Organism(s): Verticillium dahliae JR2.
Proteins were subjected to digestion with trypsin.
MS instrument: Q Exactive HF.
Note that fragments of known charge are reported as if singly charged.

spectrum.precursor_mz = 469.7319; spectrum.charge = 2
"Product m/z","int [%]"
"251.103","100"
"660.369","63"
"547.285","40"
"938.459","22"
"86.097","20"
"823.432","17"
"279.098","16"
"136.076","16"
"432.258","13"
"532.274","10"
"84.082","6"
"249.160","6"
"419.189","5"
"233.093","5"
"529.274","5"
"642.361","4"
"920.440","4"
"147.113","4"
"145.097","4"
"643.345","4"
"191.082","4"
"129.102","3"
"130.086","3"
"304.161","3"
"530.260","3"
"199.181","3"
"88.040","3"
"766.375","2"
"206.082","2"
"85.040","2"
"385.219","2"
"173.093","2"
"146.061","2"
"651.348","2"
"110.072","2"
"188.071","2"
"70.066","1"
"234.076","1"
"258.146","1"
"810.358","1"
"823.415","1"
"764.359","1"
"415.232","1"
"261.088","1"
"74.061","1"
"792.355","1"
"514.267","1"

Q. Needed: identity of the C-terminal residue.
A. It is lysine (K).

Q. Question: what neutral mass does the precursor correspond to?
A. 937.449 Da, i.e. (m/z − 1.00728) × 2.

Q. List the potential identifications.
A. DYIDREK
Conf.: very strong, 99%

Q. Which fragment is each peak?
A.
  147.113 y1
  432.258 y3
  547.285 y4
  660.369 y5
  823.432 y6
  279.098 b2
  792.355 b6
  129.102 y1-H2O
  130.086 y1-NH3
  258.146 y2-H2O
  415.232 y3-NH3
  529.274 y4-H2O
  530.260 y4-NH3
  642.361 y5-H2O
  643.345 y5-NH3
  261.088 b2-H2O
  88.040 a1
  251.103 a2
  764.359 a6
  938.459 p
  385.219 int(IDR)
  514.267 int(IDRE)
  84.082 immonium K-NH3
  86.097 immonium L/I
  136.076 immonium Y